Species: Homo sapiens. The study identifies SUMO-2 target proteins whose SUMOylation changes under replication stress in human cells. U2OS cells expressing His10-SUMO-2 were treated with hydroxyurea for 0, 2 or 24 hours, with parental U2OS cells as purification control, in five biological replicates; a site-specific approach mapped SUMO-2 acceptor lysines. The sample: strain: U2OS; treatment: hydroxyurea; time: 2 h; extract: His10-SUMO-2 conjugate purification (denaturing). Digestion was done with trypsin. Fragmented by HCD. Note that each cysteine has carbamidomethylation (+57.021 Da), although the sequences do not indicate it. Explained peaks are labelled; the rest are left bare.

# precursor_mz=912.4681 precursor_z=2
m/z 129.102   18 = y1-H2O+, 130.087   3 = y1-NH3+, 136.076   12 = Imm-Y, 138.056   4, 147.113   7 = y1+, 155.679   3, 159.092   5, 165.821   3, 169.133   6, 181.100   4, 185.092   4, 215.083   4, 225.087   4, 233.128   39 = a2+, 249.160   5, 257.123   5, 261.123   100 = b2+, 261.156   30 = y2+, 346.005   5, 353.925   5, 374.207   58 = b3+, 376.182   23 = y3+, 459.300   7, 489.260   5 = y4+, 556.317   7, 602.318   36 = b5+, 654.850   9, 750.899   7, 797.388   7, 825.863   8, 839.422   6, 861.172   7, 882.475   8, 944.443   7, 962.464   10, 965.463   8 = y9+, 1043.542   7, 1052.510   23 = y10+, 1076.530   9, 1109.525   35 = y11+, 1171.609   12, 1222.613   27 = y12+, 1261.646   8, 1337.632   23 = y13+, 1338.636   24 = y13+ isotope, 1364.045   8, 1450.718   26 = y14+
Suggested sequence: PYIIDLGSGNGTFLN(deam)NK
P(correct): 95%
Molecular formula: C82H126N20O27; Share of listed intensity explained: 73%; Bonds covered: 11 of 16; Protein: Smad nuclear-interacting protein 1 (SNIP1, Q8TAD8); Stretches of unproven order: P1-Y2, G9-F13